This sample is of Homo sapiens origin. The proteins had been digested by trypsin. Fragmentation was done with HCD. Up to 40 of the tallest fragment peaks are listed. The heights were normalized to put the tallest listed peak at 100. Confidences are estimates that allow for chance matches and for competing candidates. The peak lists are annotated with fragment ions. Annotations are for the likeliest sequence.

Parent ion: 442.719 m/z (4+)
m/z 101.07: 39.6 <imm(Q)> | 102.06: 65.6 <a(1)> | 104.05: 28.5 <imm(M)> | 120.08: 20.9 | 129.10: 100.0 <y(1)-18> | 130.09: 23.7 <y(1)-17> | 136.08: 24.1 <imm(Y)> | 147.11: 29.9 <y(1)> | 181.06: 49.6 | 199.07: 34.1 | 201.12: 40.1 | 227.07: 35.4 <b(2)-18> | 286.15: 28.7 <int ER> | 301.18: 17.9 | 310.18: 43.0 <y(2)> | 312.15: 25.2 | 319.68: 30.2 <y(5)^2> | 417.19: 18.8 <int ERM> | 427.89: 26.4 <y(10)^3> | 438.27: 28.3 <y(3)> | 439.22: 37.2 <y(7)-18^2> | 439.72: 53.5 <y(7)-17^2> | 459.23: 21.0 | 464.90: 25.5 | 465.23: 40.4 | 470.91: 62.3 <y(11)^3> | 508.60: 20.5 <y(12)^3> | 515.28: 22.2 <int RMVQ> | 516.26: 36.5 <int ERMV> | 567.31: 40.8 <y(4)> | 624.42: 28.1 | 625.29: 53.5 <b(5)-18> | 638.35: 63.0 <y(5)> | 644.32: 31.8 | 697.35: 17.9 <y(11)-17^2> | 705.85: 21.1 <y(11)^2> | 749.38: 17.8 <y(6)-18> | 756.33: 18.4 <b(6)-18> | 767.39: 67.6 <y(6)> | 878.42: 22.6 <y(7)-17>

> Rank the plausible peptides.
{"EDIERMVQEAEKYK": 0.99}